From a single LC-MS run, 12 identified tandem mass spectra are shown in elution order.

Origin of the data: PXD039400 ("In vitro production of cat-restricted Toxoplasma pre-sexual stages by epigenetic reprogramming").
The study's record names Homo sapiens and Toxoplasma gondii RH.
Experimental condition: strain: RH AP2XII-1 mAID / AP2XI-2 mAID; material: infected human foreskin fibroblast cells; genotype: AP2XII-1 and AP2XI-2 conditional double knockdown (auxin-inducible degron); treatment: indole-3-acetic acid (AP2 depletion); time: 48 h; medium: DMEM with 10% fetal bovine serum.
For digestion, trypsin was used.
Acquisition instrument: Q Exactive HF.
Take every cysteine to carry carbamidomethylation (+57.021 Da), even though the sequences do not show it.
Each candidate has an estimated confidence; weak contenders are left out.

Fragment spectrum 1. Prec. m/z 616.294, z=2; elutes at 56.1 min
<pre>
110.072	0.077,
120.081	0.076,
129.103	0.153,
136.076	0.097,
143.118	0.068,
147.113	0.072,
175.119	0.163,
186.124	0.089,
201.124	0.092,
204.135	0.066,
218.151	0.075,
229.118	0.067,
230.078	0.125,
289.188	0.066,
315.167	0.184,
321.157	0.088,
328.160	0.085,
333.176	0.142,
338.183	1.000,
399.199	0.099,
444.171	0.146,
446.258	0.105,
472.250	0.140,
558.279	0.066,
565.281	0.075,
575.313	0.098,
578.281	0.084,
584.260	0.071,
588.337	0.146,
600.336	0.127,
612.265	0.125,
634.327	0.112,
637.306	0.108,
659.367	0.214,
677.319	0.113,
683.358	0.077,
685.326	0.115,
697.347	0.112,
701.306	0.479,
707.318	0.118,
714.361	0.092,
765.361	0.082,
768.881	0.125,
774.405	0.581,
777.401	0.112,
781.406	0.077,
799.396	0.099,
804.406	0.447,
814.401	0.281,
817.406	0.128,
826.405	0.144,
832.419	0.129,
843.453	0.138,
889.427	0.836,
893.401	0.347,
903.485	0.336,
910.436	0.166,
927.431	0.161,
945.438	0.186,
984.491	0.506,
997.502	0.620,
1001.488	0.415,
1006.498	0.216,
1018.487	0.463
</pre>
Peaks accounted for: 147.113 is y1 +K, 204.135 is y2 +G, 333.176 is y3 +E, 446.258 is y4 +I, 588.337 is y6 +AA, 659.367 is y7 +A, 774.405 is y8 +D, 889.427 is y9 +D, 230.078 is b3 +DGG, 129.103 is y1-H2O, 186.124 is y2-H2O, 315.167 is y3-H2O, 984.491 is y10-H2O
Putative peptide: DGGIDDAAAIEGK, 0.99

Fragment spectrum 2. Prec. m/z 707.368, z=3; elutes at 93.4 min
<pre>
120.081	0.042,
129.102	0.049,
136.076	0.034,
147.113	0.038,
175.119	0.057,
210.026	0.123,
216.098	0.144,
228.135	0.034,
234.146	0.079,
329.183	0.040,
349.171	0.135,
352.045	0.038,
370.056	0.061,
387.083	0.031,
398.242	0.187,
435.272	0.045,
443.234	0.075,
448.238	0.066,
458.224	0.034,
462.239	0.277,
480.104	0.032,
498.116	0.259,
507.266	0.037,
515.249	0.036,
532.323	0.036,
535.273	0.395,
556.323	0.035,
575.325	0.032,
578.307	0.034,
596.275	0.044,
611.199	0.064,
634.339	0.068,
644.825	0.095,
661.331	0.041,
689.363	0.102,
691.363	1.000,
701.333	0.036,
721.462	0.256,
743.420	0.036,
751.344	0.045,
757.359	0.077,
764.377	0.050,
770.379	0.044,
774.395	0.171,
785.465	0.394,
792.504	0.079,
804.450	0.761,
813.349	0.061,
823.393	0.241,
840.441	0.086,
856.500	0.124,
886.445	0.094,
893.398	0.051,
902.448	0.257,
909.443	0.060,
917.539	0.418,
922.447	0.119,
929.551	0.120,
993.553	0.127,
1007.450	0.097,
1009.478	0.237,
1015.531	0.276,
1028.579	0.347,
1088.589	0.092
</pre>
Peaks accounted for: 147.113 is y1 +K, 462.239 is y4 +PM[Oxidation]A, 575.325 is y5 +L, 785.465 is y7 +PL, 856.500 is y8 +A, 993.553 is y9 +H, 216.098 is b2 +TN, 329.183 is b3 +L, 129.102 is y1-H2O, 398.242 is y4-CH4SO, 721.462 is y7-CH4SO, 792.504 is y8-CH4SO, 764.377 is b16-H2O²⁺
Putative peptide: TNLNEGEAAGAVHAPLLPM[Oxidation]AK, 0.90

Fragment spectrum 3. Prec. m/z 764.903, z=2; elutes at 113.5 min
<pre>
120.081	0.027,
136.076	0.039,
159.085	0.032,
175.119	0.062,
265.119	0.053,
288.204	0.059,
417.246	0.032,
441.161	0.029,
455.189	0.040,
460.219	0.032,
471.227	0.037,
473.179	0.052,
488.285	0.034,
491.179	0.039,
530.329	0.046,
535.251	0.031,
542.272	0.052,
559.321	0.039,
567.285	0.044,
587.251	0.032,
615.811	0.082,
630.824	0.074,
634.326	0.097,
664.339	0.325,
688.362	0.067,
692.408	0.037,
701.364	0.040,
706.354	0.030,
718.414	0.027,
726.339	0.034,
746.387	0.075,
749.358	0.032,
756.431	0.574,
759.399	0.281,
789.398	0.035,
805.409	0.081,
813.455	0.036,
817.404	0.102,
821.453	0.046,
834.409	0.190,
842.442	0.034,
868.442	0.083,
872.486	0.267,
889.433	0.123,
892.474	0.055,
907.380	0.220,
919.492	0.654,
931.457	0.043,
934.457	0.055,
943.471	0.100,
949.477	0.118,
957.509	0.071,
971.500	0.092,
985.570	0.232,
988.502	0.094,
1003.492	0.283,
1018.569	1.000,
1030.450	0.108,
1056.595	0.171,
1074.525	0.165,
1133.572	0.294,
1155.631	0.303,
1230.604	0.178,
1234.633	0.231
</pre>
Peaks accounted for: 417.246 is y4, 488.285 is y5 +A, 559.321 is y6 +A, 688.362 is y7 +E, 759.399 is y8 +A, 872.486 is y9 +L, 985.570 is y10 +L, 455.189 is b5-H2O
Putative peptide: DATNAALLAEAAQAAK, 0.90
Probable co-eluting peptide: EYTDVYPEIIER/2 at m/z 763.87, with 175.119 is y1, 530.329 is y4, 756.431 is y6, 919.492 is y7, 1234.633 is y10

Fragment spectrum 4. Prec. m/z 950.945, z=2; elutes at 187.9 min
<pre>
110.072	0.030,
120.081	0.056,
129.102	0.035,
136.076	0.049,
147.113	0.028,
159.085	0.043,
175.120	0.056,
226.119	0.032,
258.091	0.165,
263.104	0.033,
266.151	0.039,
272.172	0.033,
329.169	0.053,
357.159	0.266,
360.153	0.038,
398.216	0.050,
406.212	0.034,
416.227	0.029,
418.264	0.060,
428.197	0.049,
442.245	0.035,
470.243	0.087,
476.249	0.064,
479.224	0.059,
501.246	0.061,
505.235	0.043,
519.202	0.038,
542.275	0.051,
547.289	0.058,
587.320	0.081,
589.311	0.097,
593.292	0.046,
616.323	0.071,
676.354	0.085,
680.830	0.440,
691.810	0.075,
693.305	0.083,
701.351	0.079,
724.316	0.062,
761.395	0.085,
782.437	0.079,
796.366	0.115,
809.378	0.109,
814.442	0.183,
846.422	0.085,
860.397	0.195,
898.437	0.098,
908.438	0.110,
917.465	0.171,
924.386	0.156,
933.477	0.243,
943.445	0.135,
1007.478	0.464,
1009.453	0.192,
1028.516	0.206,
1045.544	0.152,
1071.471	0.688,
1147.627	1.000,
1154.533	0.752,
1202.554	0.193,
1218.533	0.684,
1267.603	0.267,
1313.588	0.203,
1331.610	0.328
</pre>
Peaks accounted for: 147.113 is y1 +K, 418.264 is y4 +SIA, 809.378 is y7 +EM[Oxidation]D, 924.386 is y8 +D, 1071.471 is y9 +F, 1218.533 is y10 +F, 1331.610 is y11 +I, 129.102 is y1-H2O, 860.397 is y8-CH4SO, 1154.533 is y10-CH4SO, 1313.588 is y11-H2O, 357.159 is int. PCV, 428.197 is int. APCV, 470.243 is int. PCVI, 120.081 is immonium F
Putative peptide: AAAPCVIFFDEM[Oxidation]DSIAK, 0.90

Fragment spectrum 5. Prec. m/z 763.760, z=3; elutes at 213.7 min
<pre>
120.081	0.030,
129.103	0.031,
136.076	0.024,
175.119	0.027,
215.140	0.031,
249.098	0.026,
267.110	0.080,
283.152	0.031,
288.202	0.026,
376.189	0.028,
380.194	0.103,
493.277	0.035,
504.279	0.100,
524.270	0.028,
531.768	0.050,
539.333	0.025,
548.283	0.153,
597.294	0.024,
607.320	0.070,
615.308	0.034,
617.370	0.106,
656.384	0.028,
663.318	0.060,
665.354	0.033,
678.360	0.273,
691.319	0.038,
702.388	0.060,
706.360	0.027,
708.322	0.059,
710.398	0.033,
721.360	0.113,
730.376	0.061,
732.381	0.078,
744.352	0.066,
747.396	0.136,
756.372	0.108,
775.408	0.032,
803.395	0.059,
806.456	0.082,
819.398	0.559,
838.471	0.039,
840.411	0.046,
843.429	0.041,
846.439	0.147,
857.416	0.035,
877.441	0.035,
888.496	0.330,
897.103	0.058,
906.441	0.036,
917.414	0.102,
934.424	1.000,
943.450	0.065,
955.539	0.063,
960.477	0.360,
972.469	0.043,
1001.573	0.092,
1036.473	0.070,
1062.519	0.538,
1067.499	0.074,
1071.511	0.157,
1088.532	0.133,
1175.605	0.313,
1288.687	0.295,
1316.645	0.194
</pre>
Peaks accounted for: 175.119 is y1 +R, 548.283 is y5, 819.398 is y8 +GVD, 934.424 is y9 +D, 1062.519 is y10 +K, 531.768 is y10²⁺, 1175.605 is y11 +L, 1288.687 is y12 +L, 806.456 is y15²⁺ +PII, 955.539 is y18²⁺ +LNA, 267.110 is b2 +[Acetyl]-SH, 380.194 is b3 +L, 493.277 is b4 +L, 607.320 is b5 +N, 678.360 is b6 +A, 775.408 is b7 +P, 888.496 is b8 +I, 1001.573 is b9 +I, 249.098 is b2-H2O
Putative peptide: [Acetyl]-SHLLNAPIILLKDGVDTSQGR, 0.99
Probable co-eluting peptide: EISPDTTLLDLQNNDISELR/3 at m/z 762.72, with 288.202 is y2, 504.279 is y4, 846.439 is y7, 960.477 is y8, 1088.532 is y9, 1316.645 is y11

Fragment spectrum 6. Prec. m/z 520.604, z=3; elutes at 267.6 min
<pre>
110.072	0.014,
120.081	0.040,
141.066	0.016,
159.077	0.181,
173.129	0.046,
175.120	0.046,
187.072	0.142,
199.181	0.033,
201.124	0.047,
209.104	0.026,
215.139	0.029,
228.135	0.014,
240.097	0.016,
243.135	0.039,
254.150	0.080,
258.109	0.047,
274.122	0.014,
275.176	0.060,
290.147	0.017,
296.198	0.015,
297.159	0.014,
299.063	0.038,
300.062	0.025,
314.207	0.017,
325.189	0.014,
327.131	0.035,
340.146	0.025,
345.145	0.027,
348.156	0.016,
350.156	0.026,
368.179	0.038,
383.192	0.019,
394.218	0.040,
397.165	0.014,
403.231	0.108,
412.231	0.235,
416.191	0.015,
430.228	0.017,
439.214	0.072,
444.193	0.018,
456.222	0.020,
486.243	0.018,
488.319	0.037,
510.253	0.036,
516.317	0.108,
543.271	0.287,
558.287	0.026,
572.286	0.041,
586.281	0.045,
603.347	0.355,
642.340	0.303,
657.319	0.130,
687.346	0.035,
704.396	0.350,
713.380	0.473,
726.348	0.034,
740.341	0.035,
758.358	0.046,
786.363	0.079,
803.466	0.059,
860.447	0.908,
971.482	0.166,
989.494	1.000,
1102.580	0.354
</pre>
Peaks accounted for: 275.176 is y3 +AGK, 412.231 is y4 +H, 543.271 is y5 +M, 642.340 is y6 +V, 713.380 is y7 +A, 860.447 is y8 +F, 989.494 is y9 +E, 1102.580 is y10 +I, 187.072 is b2 +DA, 258.109 is b3 +A, 345.145 is b4 +S, 394.218 is y4-H2O, 971.482 is y9-H2O, 486.243 is y9-H2O²⁺, 240.097 is b3-H2O, 327.131 is b4-H2O, 159.077 is a2, 173.129 is int. SL-CO, 201.124 is int. SL, 209.104 is int. HA, 215.139 is int. IE-CO, 243.135 is int. IE, 296.198 is int. SLI-H2O, 314.207 is int. SLI, 340.146 is int. MHA, 348.156 is int. EFA, 397.165 is int. MHAG, 439.214 is int. AVMH, 110.072 is immonium H, 120.081 is immonium F
Putative peptide: DAASLIEFAVMHAGK, 0.99

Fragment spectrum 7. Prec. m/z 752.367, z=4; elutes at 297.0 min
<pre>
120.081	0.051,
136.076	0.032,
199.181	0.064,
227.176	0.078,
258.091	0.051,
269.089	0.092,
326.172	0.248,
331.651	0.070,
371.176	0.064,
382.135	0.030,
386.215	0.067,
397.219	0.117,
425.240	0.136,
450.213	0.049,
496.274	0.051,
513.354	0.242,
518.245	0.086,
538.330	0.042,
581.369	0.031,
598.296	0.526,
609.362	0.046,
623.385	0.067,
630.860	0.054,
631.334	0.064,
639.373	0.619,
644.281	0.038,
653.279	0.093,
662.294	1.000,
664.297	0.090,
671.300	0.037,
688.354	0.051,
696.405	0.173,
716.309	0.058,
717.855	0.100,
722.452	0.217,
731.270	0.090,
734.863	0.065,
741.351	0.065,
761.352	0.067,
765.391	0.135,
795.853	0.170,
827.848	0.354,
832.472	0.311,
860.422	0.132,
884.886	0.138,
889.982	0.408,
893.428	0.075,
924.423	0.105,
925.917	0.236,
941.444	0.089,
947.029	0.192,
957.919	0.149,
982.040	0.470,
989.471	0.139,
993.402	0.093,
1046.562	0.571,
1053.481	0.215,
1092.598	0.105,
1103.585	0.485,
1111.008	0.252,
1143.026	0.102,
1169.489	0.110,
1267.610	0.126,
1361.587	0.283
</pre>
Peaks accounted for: 450.213 is y3 +M[Oxidation]QR, 662.294 is y5 +PD, 331.651 is y5²⁺, 761.352 is y6 +V, 924.423 is y7 +Y, 1053.481 is y8 +E, 653.279 is y10²⁺ +HD, 827.848 is y13²⁺ +YGE, 957.919 is y15²⁺ +FI, 1143.026 is y18²⁺ +PCL, 227.176 is b2 +IL, 623.385 is b6, 722.452 is b7 +V, 1092.598 is b10 +PCL, 386.215 is y3-CH4SO, 598.296 is y5-CH4SO, 644.281 is y5-H2O, 860.422 is y7-CH4SO, 989.471 is y8-CH4SO, 925.917 is y15-CH4SO²⁺, 1111.008 is y18-CH4SO²⁺, 199.181 is a2, 326.172 is int. PLD, 371.176 is int. PCL, 382.135 is int. EHD, 425.240 is int. PLDV, 518.245 is int. PCLF, 120.081 is immonium F, 136.076 is immonium Y
Putative peptide: ILAPLDVPCLFIYGEHDEYVPDM[Oxidation]QR, 0.90

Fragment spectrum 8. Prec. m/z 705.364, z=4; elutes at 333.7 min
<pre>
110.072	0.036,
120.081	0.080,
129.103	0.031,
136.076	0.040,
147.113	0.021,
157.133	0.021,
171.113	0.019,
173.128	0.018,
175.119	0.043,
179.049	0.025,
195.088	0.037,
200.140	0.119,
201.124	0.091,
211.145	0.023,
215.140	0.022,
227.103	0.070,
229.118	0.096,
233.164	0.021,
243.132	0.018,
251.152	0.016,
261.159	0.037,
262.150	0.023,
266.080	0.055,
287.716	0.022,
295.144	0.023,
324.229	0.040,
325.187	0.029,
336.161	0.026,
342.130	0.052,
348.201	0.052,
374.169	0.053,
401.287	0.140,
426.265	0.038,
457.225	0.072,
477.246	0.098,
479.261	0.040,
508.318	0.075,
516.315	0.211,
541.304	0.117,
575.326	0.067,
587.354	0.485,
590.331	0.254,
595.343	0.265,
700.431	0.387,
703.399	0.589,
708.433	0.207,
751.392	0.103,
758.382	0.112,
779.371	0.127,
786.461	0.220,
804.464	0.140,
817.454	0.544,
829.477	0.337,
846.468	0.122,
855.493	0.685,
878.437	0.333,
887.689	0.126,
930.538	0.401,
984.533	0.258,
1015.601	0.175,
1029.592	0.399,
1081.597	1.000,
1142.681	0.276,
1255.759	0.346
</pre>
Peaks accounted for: 175.119 is y1 +R, 401.287 is y3 +LL, 516.315 is y4 +D, 587.354 is y5 +A, 700.431 is y6 +L, 829.477 is y7 +E, 1029.592 is y9 +SI, 1142.681 is y10 +L, 1255.759 is y11 +I, 229.118 is b2 +ID, 457.225 is b4 +LD, 201.124 is a2, 342.130 is int. DPE, 110.072 is immonium H, 136.076 is immonium Y
Putative peptide: IDLDPEDVDNYHHILSIELADLLR, 0.90
Probable co-eluting peptide: NLPLHELITPEFISTFIK/3 at m/z 704.73, with 147.113 is y1, 325.187 is b3, 575.326 is b5, 595.343 is y5, 708.433 is y6, 817.454 is b7, 855.493 is y7, 930.538 is b8, 1081.597 is y9

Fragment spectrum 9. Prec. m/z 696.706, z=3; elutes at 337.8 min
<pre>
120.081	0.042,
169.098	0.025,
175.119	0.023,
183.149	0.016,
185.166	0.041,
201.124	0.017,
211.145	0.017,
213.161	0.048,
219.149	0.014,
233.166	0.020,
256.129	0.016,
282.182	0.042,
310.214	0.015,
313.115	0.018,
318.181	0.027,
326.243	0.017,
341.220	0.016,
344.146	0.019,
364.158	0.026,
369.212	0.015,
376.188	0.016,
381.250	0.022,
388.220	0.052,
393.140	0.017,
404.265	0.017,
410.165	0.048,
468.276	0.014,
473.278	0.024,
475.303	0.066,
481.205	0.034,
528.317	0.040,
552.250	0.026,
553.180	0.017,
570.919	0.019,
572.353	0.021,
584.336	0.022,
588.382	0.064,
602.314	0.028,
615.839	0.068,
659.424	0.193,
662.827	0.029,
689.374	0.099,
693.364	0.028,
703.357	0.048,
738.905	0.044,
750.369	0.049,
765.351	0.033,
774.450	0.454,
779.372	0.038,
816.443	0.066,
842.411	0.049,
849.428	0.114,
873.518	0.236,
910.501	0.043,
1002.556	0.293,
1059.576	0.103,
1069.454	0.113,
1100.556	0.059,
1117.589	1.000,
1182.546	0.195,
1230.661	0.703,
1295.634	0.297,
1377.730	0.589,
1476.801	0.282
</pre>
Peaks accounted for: 175.119 is y1 +R, 404.265 is y3 +TK, 475.303 is y4 +A, 588.382 is y5 +I, 659.424 is y6 +A, 774.450 is y7 +D, 873.518 is y8 +V, 1002.556 is y9 +E, 1117.589 is y10 +D, 1230.661 is y11 +I, 615.839 is y11²⁺, 1377.730 is y12 +F, 689.374 is y12²⁺, 1476.801 is y13 +V, 738.905 is y13²⁺, 1100.556 is y10-NH3, 313.115 is b3-H2O, 410.165 is b4-H2O, 481.205 is b5-H2O, 693.364 is b7-H2O, 169.098 is int. PA, 185.166 is int. IV-CO, 213.161 is int. IV, 256.129 is int. SPA, 282.182 is int. PAI, 344.146 is int. DEV, 369.212 is int. SPAI, 376.188 is int. FID, 381.250 is int. PAIV, 528.317 is int. PAIVF, 120.081 is immonium F
Putative peptide: ENSPAIVFIDEVDAIATKR, 0.99

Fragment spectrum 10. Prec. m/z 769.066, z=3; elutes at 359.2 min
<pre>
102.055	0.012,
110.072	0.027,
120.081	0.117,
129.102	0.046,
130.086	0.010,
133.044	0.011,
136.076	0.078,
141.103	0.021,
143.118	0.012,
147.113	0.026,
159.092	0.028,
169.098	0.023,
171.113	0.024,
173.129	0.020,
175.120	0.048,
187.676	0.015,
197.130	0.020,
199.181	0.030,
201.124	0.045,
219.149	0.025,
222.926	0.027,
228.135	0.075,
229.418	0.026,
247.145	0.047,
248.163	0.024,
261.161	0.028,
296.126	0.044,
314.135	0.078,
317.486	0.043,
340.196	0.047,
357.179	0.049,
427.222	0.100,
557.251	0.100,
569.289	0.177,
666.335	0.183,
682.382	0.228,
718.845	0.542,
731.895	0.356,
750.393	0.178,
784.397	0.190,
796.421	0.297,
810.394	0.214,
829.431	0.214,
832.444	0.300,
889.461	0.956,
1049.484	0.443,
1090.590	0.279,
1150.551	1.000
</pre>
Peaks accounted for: 147.113 is y1 +K, 248.163 is y2 +T, 832.444 is y7, 889.461 is y8 +G, 1049.484 is y9 +C, 1150.551 is y10 +T, 228.135 is b2 +LN, 796.421 is b8, 129.102 is y1-H2O, 130.086 is y1-NH3, 143.118 is int. GI-CO, 171.113 is int. GI, 173.129 is int. VT-CO, 201.124 is int. VT, 219.149 is int. FV-CO, 247.145 is int. FV, 261.161 is int. LF, 296.126 is int. PSE-H2O, 314.135 is int. PSE, 357.179 is int. DIQ, 427.222 is int. PSEI, 102.055 is immonium E, 120.081 is immonium F, 133.044 is immonium C(cam)
Putative peptide: LNPSEIAALFVTCGIDDIQTK, 0.90

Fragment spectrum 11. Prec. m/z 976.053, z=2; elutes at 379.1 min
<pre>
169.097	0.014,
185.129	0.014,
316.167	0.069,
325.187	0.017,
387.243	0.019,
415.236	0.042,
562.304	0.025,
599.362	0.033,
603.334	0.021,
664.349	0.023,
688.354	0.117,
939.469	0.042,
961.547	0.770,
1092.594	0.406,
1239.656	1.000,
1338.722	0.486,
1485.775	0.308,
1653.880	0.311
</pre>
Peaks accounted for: 961.547 is y8, 1092.594 is y9 +M, 1239.656 is y10 +F, 1338.722 is y11 +V, 1485.775 is y12 +F, 1653.880 is y14 +PA, 185.129 is b2 +IA, 169.097 is int. PA, 316.167 is int. PAF, 325.187 is int. PNL, 415.236 is int. PAFV, 562.304 is int. PAFVF
Putative peptide: IALPAFVFMPNLTIFTR, 0.90

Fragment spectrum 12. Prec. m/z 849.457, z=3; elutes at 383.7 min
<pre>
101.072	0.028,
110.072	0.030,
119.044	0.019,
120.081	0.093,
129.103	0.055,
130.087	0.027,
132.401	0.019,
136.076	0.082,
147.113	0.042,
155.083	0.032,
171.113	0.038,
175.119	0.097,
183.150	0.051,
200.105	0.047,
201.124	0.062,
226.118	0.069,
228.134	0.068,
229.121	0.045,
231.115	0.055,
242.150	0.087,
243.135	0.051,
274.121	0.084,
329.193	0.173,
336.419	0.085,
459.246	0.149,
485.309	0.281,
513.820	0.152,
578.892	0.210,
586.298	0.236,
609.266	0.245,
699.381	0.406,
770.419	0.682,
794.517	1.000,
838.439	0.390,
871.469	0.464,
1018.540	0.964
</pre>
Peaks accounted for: 175.119 is y1 +R, 329.193 is y3 +PG, 586.298 is y5 +QE, 699.381 is y6 +L, 770.419 is y7 +A, 871.469 is y8 +T, 1018.540 is y9 +F, 155.083 is b2 +GP, 201.124 is int. DL-CO, 229.121 is int. DL, 242.150 is int. LQ, 101.072 is immonium Q, 120.081 is immonium F, 136.076 is immonium Y
Putative peptide: GPILTIVDLLDQSYFTALQEPGR, 0.90